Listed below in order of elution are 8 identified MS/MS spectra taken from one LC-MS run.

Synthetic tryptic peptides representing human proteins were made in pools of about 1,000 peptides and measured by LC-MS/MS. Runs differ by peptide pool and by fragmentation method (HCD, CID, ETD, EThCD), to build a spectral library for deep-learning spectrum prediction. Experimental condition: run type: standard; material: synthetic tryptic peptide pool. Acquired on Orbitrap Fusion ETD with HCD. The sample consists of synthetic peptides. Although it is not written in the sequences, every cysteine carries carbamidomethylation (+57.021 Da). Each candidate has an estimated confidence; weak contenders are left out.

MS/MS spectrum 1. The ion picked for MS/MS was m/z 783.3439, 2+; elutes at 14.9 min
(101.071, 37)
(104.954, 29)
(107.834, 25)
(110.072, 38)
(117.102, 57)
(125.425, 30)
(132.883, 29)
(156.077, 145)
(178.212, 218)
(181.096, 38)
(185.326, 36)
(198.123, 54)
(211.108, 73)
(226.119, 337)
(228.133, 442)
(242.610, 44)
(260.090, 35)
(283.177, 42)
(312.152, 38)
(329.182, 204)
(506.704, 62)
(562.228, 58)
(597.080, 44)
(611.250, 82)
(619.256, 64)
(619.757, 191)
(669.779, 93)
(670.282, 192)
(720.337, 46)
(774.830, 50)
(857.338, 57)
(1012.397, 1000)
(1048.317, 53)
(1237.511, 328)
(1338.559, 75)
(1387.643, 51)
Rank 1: VQTPQPGTNDENEH
ID confidence: 90%
Monoisotopic mass: 1564.6754 Da; Specificity: one end was not made by the enzyme
Interpreted peaks:
(101.071, 37) "immonium Q"
(104.954, 29) "unassigned"
(107.834, 25) "unassigned"
(110.072, 38) "immonium H"
(117.102, 57) "unassigned"
(125.425, 30) "unassigned"
(132.883, 29) "unassigned"
(156.077, 145) "y1"
(178.212, 218) "unassigned"
(181.096, 38) "unassigned"
(185.326, 36) "unassigned"
(198.123, 54) "int(PQ-CO)"
(211.108, 73) "b2-NH3"
(226.119, 337) "int(PQ)"
(228.133, 442) "b2"
(242.610, 44) "unassigned"
(260.090, 35) "unassigned"
(283.177, 42) "unassigned"
(312.152, 38) "b3-NH3"
(329.182, 204) "b3"
(506.704, 62) "y9(2+)"
(562.228, 58) "y10-NH3(2+)"
(597.080, 44) "unassigned"
(611.250, 82) "unassigned"
(619.256, 64) "y11(2+)"
(619.757, 191) "unassigned"
(669.779, 93) "y12(2+)"
(670.282, 192) "unassigned"
(720.337, 46) "unassigned"
(774.830, 50) "prec-NH3(2+)"
(857.338, 57) "unassigned"
(1012.397, 1000) "y9"
(1048.317, 53) "unassigned"
(1237.511, 328) "y11"
(1338.559, 75) "y12"
(1387.643, 51) "unassigned"

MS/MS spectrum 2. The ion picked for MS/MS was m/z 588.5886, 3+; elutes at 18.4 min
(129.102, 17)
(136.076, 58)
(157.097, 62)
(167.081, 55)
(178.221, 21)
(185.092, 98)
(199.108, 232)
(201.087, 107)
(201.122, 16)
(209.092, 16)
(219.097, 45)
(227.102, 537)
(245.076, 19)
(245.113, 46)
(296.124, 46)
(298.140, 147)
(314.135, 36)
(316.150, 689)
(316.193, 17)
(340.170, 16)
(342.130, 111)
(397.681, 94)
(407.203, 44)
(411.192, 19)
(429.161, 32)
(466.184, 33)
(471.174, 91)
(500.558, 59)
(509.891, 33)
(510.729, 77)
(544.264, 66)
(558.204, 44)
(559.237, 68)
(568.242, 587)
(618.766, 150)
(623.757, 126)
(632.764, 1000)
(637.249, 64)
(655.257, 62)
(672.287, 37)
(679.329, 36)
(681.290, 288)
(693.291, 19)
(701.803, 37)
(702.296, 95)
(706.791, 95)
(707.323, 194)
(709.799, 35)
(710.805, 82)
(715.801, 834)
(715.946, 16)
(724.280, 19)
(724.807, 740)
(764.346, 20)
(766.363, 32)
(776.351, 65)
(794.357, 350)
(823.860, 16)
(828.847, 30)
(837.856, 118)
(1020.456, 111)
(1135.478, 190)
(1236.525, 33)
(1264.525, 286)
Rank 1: YSRHYSPEDEPSPEA
ID confidence: 99%
Monoisotopic mass: 1762.7435 Da; Specificity: one end was not made by the enzyme
Interpreted peaks:
(129.102, 17) "unassigned"
(136.076, 58) "immonium Y"
(157.097, 62) "int(SP-CO)"
(167.081, 55) "int(SP-H2O)"
(178.221, 21) "unassigned"
(185.092, 98) "int(SP)"
(199.108, 232) "int(PE-CO)"
(201.087, 107) "y2-H2O"
(201.122, 16) "unassigned"
(209.092, 16) "int(PE-H2O)"
(219.097, 45) "y2"
(227.102, 537) "int(PE)"
(245.076, 19) "int(ED)"
(245.113, 46) "unassigned"
(296.124, 46) "int(SPE-H2O)"
(298.140, 147) "y3-H2O"
(314.135, 36) "int(SPE)"
(316.150, 689) "y3"
(316.193, 17) "unassigned"
(340.170, 16) "unassigned"
(342.130, 111) "int(PED)"
(397.681, 94) "b6(2+)"
(407.203, 44) "b3"
(411.192, 19) "int(EPSP)"
(429.161, 32) "int(SPED)"
(466.184, 33) "unassigned"
(471.174, 91) "int(PEDE)"
(500.558, 59) "unassigned"
(509.891, 33) "unassigned"
(510.729, 77) "b8(2+)"
(544.264, 66) "b4"
(558.204, 44) "unassigned"
(559.237, 68) "b9-H2O(2+)"
(568.242, 587) "b9(2+)"
(618.766, 150) "unassigned"
(623.757, 126) "b10-H2O(2+)"
(632.764, 1000) "b10(2+)"
(637.249, 64) "unassigned"
(655.257, 62) "int(PEDEPS)"
(672.287, 37) "b11-H2O(2+)"
(679.329, 36) "a5"
(681.290, 288) "b11(2+)"
(693.291, 19) "unassigned"
(701.803, 37) "unassigned"
(702.296, 95) "unassigned"
(706.791, 95) "unassigned"
(707.323, 194) "b5"
(709.799, 35) "unassigned"
(710.805, 82) "unassigned"
(715.801, 834) "b12-H2O(2+)"
(715.946, 16) "unassigned"
(724.280, 19) "unassigned"
(724.807, 740) "b12(2+)"
(764.346, 20) "unassigned"
(766.363, 32) "a6"
(776.351, 65) "b6-H2O"
(794.357, 350) "b6"
(823.860, 16) "unassigned"
(828.847, 30) "b14-H2O(2+)"
(837.856, 118) "b14(2+)"
(1020.456, 111) "b8"
(1135.478, 190) "b9"
(1236.525, 33) "a10"
(1264.525, 286) "b10"

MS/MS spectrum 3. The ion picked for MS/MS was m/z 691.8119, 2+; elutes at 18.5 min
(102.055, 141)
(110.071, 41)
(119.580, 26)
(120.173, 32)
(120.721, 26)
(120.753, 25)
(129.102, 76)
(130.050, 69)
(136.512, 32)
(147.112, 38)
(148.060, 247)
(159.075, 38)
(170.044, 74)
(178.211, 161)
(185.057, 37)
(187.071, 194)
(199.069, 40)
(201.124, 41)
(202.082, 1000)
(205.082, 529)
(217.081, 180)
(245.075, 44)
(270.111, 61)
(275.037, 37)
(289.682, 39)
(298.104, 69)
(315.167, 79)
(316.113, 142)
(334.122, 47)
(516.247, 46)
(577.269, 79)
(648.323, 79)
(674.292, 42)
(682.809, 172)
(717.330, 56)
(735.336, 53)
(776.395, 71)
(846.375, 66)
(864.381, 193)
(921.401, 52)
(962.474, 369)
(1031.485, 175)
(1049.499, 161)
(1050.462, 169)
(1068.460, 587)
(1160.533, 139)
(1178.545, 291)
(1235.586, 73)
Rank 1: SNLPVHQDASEGE
ID confidence: 99%
Monoisotopic mass: 1381.6110 Da; Specificity: one end was not made by the enzyme
Interpreted peaks:
(102.055, 141) "immonium E"
(110.071, 41) "immonium H"
(119.580, 26) "unassigned"
(120.173, 32) "unassigned"
(120.721, 26) "unassigned"
(120.753, 25) "unassigned"
(129.102, 76) "unassigned"
(130.050, 69) "y1-H2O"
(136.512, 32) "unassigned"
(147.112, 38) "unassigned"
(148.060, 247) "y1"
(159.075, 38) "int(AS)"
(170.044, 74) "unassigned"
(178.211, 161) "unassigned"
(185.057, 37) "b2-NH3"
(187.071, 194) "y2-H2O"
(199.069, 40) "int(SE-H2O)"
(201.124, 41) "unassigned"
(202.082, 1000) "b2"
(205.082, 529) "y2"
(217.081, 180) "int(SE)"
(245.075, 44) "unassigned"
(270.111, 61) "unassigned"
(275.037, 37) "unassigned"
(289.682, 39) "unassigned"
(298.104, 69) "unassigned"
(315.167, 79) "b3"
(316.113, 142) "y3-H2O"
(334.122, 47) "y3"
(516.247, 46) "b10-H2O(2+)"
(577.269, 79) "int(PVHQD)"
(648.323, 79) "unassigned"
(674.292, 42) "unassigned"
(682.809, 172) "prec-H2O(2+)"
(717.330, 56) "unassigned"
(735.336, 53) "unassigned"
(776.395, 71) "b7"
(846.375, 66) "unassigned"
(864.381, 193) "unassigned"
(921.401, 52) "unassigned"
(962.474, 369) "b9"
(1031.485, 175) "b10-H2O"
(1049.499, 161) "b10"
(1050.462, 169) "y10-H2O"
(1068.460, 587) "y10"
(1160.533, 139) "b11-H2O"
(1178.545, 291) "b11"
(1235.586, 73) "unassigned"

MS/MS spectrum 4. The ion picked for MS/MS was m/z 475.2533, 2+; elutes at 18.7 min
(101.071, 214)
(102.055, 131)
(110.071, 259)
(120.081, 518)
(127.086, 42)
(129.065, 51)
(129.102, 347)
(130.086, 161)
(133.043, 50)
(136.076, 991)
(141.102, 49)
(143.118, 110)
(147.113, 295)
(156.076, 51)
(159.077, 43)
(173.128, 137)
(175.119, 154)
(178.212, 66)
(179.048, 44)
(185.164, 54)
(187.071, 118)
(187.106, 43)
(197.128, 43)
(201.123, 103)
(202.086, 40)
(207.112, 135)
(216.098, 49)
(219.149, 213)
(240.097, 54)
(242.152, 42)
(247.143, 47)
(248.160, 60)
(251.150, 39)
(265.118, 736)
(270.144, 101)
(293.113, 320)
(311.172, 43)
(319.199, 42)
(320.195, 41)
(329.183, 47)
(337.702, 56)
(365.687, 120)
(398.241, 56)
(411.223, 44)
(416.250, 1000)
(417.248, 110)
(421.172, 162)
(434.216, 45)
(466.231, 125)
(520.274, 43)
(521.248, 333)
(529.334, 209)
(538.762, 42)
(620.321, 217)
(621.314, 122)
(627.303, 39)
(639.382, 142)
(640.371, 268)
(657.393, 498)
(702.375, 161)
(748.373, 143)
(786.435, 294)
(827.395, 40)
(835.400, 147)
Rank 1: YEQIPATK
ID confidence: 99%
Monoisotopic mass: 948.4916 Da; Specificity: one end was not made by the enzyme
Interpreted peaks:
(101.071, 214) "immonium Q"
(102.055, 131) "immonium E"
(110.071, 259) "unassigned"
(120.081, 518) "unassigned"
(127.086, 42) "unassigned"
(129.065, 51) "unassigned"
(129.102, 347) "y1-H2O"
(130.086, 161) "y1-NH3"
(133.043, 50) "unassigned"
(136.076, 991) "immonium Y"
(141.102, 49) "unassigned"
(143.118, 110) "unassigned"
(147.113, 295) "y1"
(156.076, 51) "unassigned"
(159.077, 43) "unassigned"
(173.128, 137) "unassigned"
(175.119, 154) "unassigned"
(178.212, 66) "unassigned"
(179.048, 44) "unassigned"
(185.164, 54) "unassigned"
(187.071, 118) "unassigned"
(187.106, 43) "unassigned"
(197.128, 43) "unassigned"
(201.123, 103) "unassigned"
(202.086, 40) "unassigned"
(207.112, 135) "unassigned"
(216.098, 49) "unassigned"
(219.149, 213) "unassigned"
(240.097, 54) "unassigned"
(242.152, 42) "int(QI)"
(247.143, 47) "unassigned"
(248.160, 60) "y2"
(251.150, 39) "unassigned"
(265.118, 736) "a2"
(270.144, 101) "int(PAT)"
(293.113, 320) "b2"
(311.172, 43) "unassigned"
(319.199, 42) "y3"
(320.195, 41) "y6-H2O(2+)"
(329.183, 47) "unassigned"
(337.702, 56) "unassigned"
(365.687, 120) "unassigned"
(398.241, 56) "y4-H2O"
(411.223, 44) "unassigned"
(416.250, 1000) "y4"
(417.248, 110) "y4 13C"
(421.172, 162) "b3"
(434.216, 45) "unassigned"
(466.231, 125) "unassigned"
(520.274, 43) "unassigned"
(521.248, 333) "unassigned"
(529.334, 209) "y5"
(538.762, 42) "unassigned"
(620.321, 217) "unassigned"
(621.314, 122) "unassigned"
(627.303, 39) "unassigned"
(639.382, 142) "y6-H2O"
(640.371, 268) "y6-NH3"
(657.393, 498) "y6"
(702.375, 161) "unassigned"
(748.373, 143) "unassigned"
(786.435, 294) "y7"
(827.395, 40) "unassigned"
(835.400, 147) "unassigned"

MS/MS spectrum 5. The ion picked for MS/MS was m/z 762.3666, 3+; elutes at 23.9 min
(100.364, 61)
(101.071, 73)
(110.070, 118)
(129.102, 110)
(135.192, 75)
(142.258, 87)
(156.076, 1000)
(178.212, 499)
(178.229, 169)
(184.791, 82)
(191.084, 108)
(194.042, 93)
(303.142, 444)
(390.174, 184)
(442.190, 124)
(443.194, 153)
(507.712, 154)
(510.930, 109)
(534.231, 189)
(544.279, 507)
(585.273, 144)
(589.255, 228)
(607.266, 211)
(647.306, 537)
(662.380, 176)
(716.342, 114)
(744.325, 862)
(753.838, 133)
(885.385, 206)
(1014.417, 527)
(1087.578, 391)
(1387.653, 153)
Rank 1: RHYSPEDEPSPEAQPIAAYK
ID confidence: 90%
Monoisotopic mass: 2284.0760 Da; Specificity: one end was not made by the enzyme
Interpreted peaks:
(100.364, 61) "unassigned"
(101.071, 73) "immonium Q"
(110.070, 118) "immonium H"
(129.102, 110) "y1-H2O"
(135.192, 75) "unassigned"
(142.258, 87) "unassigned"
(156.076, 1000) "unassigned"
(178.212, 499) "unassigned"
(178.229, 169) "unassigned"
(184.791, 82) "unassigned"
(191.084, 108) "unassigned"
(194.042, 93) "unassigned"
(303.142, 444) "unassigned"
(390.174, 184) "unassigned"
(442.190, 124) "unassigned"
(443.194, 153) "b7(2+)"
(507.712, 154) "b8(2+)"
(510.930, 109) "unassigned"
(534.231, 189) "unassigned"
(544.279, 507) "unassigned"
(585.273, 144) "unassigned"
(589.255, 228) "unassigned"
(607.266, 211) "unassigned"
(647.306, 537) "unassigned"
(662.380, 176) "y6"
(716.342, 114) "unassigned"
(744.325, 862) "unassigned"
(753.838, 133) "unassigned"
(885.385, 206) "b7"
(1014.417, 527) "b8"
(1087.578, 391) "y10"
(1387.653, 153) "unassigned"

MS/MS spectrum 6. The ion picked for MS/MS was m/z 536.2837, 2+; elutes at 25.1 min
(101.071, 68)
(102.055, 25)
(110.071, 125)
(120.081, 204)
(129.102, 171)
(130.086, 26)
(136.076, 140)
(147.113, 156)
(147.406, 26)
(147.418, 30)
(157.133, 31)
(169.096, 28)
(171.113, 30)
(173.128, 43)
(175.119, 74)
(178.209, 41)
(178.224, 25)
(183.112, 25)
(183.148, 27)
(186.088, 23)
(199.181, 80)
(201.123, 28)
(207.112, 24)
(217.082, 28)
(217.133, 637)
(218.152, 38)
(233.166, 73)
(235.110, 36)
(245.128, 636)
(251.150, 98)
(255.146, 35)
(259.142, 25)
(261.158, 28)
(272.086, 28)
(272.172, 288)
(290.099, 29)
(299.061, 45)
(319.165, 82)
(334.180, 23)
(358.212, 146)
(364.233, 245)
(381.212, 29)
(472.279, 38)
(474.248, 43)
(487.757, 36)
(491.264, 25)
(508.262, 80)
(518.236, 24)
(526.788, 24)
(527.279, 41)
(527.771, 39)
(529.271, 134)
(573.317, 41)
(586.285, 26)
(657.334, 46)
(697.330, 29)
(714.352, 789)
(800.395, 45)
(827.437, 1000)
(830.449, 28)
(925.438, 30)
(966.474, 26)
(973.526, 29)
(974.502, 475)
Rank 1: PFLGQQEPR
ID confidence: 99%
Monoisotopic mass: 1070.5509 Da; Specificity: one end was not made by the enzyme
Interpreted peaks:
(101.071, 68) "immonium Q"
(102.055, 25) "immonium E"
(110.071, 125) "unassigned"
(120.081, 204) "immonium F"
(129.102, 171) "unassigned"
(130.086, 26) "unassigned"
(136.076, 140) "unassigned"
(147.113, 156) "unassigned"
(147.406, 26) "unassigned"
(147.418, 30) "unassigned"
(157.133, 31) "unassigned"
(169.096, 28) "unassigned"
(171.113, 30) "int(LG)"
(173.128, 43) "unassigned"
(175.119, 74) "y1"
(178.209, 41) "unassigned"
(178.224, 25) "unassigned"
(183.112, 25) "unassigned"
(183.148, 27) "unassigned"
(186.088, 23) "int(GQ)"
(199.181, 80) "unassigned"
(201.123, 28) "unassigned"
(207.112, 24) "unassigned"
(217.082, 28) "unassigned"
(217.133, 637) "a2"
(218.152, 38) "unassigned"
(233.166, 73) "int(FL-CO)"
(235.110, 36) "unassigned"
(245.128, 636) "b2"
(251.150, 98) "unassigned"
(255.146, 35) "y2-NH3"
(259.142, 25) "unassigned"
(261.158, 28) "int(FL)"
(272.086, 28) "unassigned"
(272.172, 288) "y2"
(290.099, 29) "unassigned"
(299.061, 45) "unassigned"
(319.165, 82) "unassigned"
(334.180, 23) "unassigned"
(358.212, 146) "b3"
(364.233, 245) "unassigned"
(381.212, 29) "unassigned"
(472.279, 38) "unassigned"
(474.248, 43) "unassigned"
(487.757, 36) "y8(2+)"
(491.264, 25) "unassigned"
(508.262, 80) "unassigned"
(518.236, 24) "unassigned"
(526.788, 24) "unassigned"
(527.279, 41) "prec-H2O(2+)"
(527.771, 39) "prec-NH3(2+)"
(529.271, 134) "y4"
(573.317, 41) "unassigned"
(586.285, 26) "unassigned"
(657.334, 46) "y5"
(697.330, 29) "y6-NH3"
(714.352, 789) "y6"
(800.395, 45) "b7"
(827.437, 1000) "y7"
(830.449, 28) "unassigned"
(925.438, 30) "unassigned"
(966.474, 26) "unassigned"
(973.526, 29) "unassigned"
(974.502, 475) "y8"

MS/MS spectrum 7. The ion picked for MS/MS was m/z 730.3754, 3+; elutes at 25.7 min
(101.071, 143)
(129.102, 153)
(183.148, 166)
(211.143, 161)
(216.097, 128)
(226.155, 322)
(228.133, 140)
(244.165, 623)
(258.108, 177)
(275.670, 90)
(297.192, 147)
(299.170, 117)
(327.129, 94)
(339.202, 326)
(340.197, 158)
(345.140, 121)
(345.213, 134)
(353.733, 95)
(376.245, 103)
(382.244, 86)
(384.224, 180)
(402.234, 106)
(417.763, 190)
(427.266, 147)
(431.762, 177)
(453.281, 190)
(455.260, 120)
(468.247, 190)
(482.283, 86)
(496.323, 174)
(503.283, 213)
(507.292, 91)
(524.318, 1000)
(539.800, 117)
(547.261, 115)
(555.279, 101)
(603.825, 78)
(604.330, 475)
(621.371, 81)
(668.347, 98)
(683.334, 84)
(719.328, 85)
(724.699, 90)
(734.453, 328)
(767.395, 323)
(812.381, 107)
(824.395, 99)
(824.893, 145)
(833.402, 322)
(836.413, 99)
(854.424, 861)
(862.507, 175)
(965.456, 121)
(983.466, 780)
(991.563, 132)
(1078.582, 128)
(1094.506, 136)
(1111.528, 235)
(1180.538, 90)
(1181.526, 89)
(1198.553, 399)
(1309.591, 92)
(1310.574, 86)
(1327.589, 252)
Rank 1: PKNLAPLQESQESYTTGTPK
ID confidence: 99%
Monoisotopic mass: 2188.1012 Da
Interpreted peaks:
(101.071, 143) "immonium Q"
(129.102, 153) "y1-H2O"
(183.148, 166) "int(PL-CO)"
(211.143, 161) "int(PL)"
(216.097, 128) "int(SQ)"
(226.155, 322) "b2"
(228.133, 140) "int(NL)"
(244.165, 623) "y2"
(258.108, 177) "int(QE)"
(275.670, 90) "unassigned"
(297.192, 147) "unassigned"
(299.170, 117) "int(NLA)"
(327.129, 94) "int(QES-H2O)"
(339.202, 326) "int(PLQ)"
(340.197, 158) "b3"
(345.140, 121) "int(QES)"
(345.213, 134) "y3"
(353.733, 95) "unassigned"
(376.245, 103) "unassigned"
(382.244, 86) "unassigned"
(384.224, 180) "y4-H2O"
(402.234, 106) "y4"
(417.763, 190) "unassigned"
(427.266, 147) "int(KNLA)"
(431.762, 177) "b8(2+)"
(453.281, 190) "b4"
(455.260, 120) "unassigned"
(468.247, 190) "int(PLQE)"
(482.283, 86) "unassigned"
(496.323, 174) "a5"
(503.283, 213) "y5"
(507.292, 91) "b5-NH3"
(524.318, 1000) "b5"
(539.800, 117) "b10(2+)"
(547.261, 115) "y10-H2O(2+)"
(555.279, 101) "int(PLQES)"
(603.825, 78) "b11(2+)"
(604.330, 475) "y6"
(621.371, 81) "b6"
(668.347, 98) "b12(2+)"
(683.334, 84) "int(PLQESQ)"
(719.328, 85) "y13-H2O(2+)"
(724.699, 90) "prec-NH3(3+)"
(734.453, 328) "b7"
(767.395, 323) "y7"
(812.381, 107) "unassigned"
(824.395, 99) "y15-H2O(2+)"
(824.893, 145) "y15-NH3(2+)"
(833.402, 322) "y15(2+)"
(836.413, 99) "y8-H2O"
(854.424, 861) "y8"
(862.507, 175) "b8"
(965.456, 121) "y9-H2O"
(983.466, 780) "y9"
(991.563, 132) "b9"
(1078.582, 128) "b10"
(1094.506, 136) "y10-NH3"
(1111.528, 235) "y10"
(1180.538, 90) "y11-H2O"
(1181.526, 89) "y11-NH3"
(1198.553, 399) "y11"
(1309.591, 92) "y12-H2O"
(1310.574, 86) "y12-NH3"
(1327.589, 252) "y12"

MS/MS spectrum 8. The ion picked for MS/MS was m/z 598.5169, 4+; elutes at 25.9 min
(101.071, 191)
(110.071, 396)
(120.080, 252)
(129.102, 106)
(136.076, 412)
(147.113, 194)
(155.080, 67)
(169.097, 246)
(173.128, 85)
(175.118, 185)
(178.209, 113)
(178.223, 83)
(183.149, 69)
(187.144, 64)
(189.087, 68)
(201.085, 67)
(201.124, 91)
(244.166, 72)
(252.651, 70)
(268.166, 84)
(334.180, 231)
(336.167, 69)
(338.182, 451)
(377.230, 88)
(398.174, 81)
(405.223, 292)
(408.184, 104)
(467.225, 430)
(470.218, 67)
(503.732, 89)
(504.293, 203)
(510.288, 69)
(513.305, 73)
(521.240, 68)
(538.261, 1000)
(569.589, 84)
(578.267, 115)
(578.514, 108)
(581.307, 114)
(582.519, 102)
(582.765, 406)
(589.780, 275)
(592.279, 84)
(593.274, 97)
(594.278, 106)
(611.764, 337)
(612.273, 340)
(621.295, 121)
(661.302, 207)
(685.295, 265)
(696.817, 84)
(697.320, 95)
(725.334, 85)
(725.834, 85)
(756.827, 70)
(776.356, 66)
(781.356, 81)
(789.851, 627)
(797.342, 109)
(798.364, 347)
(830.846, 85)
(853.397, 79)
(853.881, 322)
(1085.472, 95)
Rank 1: PAVHVYMDGDHVAGEQM(ox)AEYR
ID confidence: 99%
Monoisotopic mass: 2390.0420 Da; Specificity: one end was not made by the enzyme
Interpreted peaks:
(101.071, 191) "immonium Q"
(110.071, 396) "immonium H"
(120.080, 252) "unassigned"
(129.102, 106) "unassigned"
(136.076, 412) "immonium Y"
(147.113, 194) "unassigned"
(155.080, 67) "unassigned"
(169.097, 246) "b2"
(173.128, 85) "unassigned"
(175.118, 185) "y1"
(178.209, 113) "unassigned"
(178.223, 83) "unassigned"
(183.149, 69) "unassigned"
(187.144, 64) "unassigned"
(189.087, 68) "unassigned"
(201.085, 67) "int(AE)"
(201.124, 91) "unassigned"
(244.166, 72) "unassigned"
(252.651, 70) "b5(2+)"
(268.166, 84) "b3"
(334.180, 231) "b6(2+)"
(336.167, 69) "unassigned"
(338.182, 451) "y2"
(377.230, 88) "a4"
(398.174, 81) "y6-H2O(2+)"
(405.223, 292) "b4"
(408.184, 104) "b11(3+)"
(467.225, 430) "y3"
(470.218, 67) "unassigned"
(503.732, 89) "unassigned"
(504.293, 203) "b5"
(510.288, 69) "unassigned"
(513.305, 73) "unassigned"
(521.240, 68) "y4-NH3"
(538.261, 1000) "y4"
(569.589, 84) "b16(3+)"
(578.267, 115) "unassigned"
(578.514, 108) "unassigned"
(581.307, 114) "unassigned"
(582.519, 102) "prec-CH4SO(4+)"
(582.765, 406) "unassigned"
(589.780, 275) "unassigned"
(592.279, 84) "unassigned"
(593.274, 97) "unassigned"
(594.278, 106) "unassigned"
(611.764, 337) "b11(2+)"
(612.273, 340) "b11(2+) 13C"
(621.295, 121) "y5-CH4SO"
(661.302, 207) "b12(2+)"
(685.295, 265) "y5"
(696.817, 84) "b13(2+)"
(697.320, 95) "b13(2+) 13C"
(725.334, 85) "b14(2+)"
(725.834, 85) "b14(2+) 13C"
(756.827, 70) "unassigned"
(776.356, 66) "unassigned"
(781.356, 81) "unassigned"
(789.851, 627) "b15(2+)"
(797.342, 109) "y14(2+)"
(798.364, 347) "unassigned"
(830.846, 85) "unassigned"
(853.397, 79) "unassigned"
(853.881, 322) "b16(2+)"
(1085.472, 95) "b10"